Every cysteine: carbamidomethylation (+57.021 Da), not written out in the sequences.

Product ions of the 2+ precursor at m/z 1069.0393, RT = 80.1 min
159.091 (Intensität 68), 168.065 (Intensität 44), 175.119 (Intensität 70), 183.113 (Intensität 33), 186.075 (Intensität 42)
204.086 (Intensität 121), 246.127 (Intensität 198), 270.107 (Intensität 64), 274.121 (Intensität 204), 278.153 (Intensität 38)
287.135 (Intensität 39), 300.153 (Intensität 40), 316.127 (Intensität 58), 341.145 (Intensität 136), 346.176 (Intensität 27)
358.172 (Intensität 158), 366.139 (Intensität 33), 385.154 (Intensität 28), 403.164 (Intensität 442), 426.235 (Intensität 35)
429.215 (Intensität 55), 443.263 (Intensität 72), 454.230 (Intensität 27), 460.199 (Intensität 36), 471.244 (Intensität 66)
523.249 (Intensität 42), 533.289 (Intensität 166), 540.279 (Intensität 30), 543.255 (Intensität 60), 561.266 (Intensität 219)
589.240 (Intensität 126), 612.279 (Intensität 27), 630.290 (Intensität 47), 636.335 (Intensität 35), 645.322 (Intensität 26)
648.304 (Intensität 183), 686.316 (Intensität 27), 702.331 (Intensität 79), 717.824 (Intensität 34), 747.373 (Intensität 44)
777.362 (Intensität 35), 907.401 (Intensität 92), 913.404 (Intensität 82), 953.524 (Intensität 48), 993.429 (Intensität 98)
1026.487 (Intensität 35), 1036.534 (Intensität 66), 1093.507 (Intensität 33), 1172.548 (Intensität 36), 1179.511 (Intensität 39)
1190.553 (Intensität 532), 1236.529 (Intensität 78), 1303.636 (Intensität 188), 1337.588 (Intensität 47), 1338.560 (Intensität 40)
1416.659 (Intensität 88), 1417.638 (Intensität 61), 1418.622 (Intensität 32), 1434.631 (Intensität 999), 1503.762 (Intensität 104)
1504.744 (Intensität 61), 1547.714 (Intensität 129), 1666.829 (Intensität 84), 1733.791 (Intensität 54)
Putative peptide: K(+43.01)DAIYSILPSVCVSPADMK - 0.90
Mods: carbamylation on K1 | Calculated mass: 2136.0595 Da | Explained intensity: 33% | Protein match: Uncharacterized protein (DPMN_145644, A0A9D4J1D9) | Residues: 404-422
Explained peaks:
- 270.107: b2-NH3
- 278.153: y2
- 287.135: b2
- 300.153: int DAI
- 341.145: b3-NH3
- 358.172: b3
- 454.230: b4-NH3
- 543.255: y5-H2O
- 561.266: y5
- 630.290: y6-H2O
- 648.304: y6
- 747.373: y7
- 907.401: y8
- 1093.507: y10
- 1172.548: y11-H2O
- 1190.553: y11
- 1303.636: y12
- 1503.762: y14
- 1666.829: y15

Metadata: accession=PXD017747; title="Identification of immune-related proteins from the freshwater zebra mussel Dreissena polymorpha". The biological source of the sample is Dreissena polymorpha. Enzyme: trypsin. Which instrument? Q Exactive HF.